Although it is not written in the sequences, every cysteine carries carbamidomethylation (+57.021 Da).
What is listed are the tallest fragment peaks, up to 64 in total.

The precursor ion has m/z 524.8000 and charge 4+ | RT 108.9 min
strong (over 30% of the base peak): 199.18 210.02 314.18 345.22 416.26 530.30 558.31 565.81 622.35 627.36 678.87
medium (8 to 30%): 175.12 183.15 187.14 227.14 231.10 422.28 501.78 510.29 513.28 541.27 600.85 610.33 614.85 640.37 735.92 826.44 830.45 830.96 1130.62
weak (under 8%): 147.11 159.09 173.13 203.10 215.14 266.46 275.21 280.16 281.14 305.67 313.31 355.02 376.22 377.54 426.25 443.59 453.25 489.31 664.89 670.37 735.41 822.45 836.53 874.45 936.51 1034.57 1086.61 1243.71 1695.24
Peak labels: y1+ at 175.12; y3+ at 345.22; y4+ at 416.26; y5+ at 530.30; y6+ at 627.36; y6++ at 314.18; y14++ at 830.45; b2+ at 227.14; b9++ at 558.31; b10++ at 614.85; b11++ at 678.87; b12++ at 735.41; y5-NH3+ at 513.28; y6-NH3+ at 610.33; y6-NH3++ at 305.67; b11-NH3++ at 670.37; y14++ 13C at 830.96
Candidates:
1) (+42.01)-ALPIKFHEHLQLPNAGIR - 99%
Theoretical neutral mass: 2095.1691 Da
Explained intensity: 49%
Cleavages seen: 10 of 17
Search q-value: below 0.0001
From protein: Probable clathrin heavy chain 1 (chc-1, P34574)
Position in protein: 2-19
Neutral mass: 2095.171 Da
Order not fixed by the main ion series: A1-L2, P3-I4, K5-H9, G16-I17

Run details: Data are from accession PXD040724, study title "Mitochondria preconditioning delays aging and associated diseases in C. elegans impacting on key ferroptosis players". The sample material stems from Caenorhabditis elegans. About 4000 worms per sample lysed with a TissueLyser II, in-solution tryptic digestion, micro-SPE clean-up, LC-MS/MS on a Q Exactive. The peptides come from proteins digested with trypsin. The peptides were measured on Q Exactive.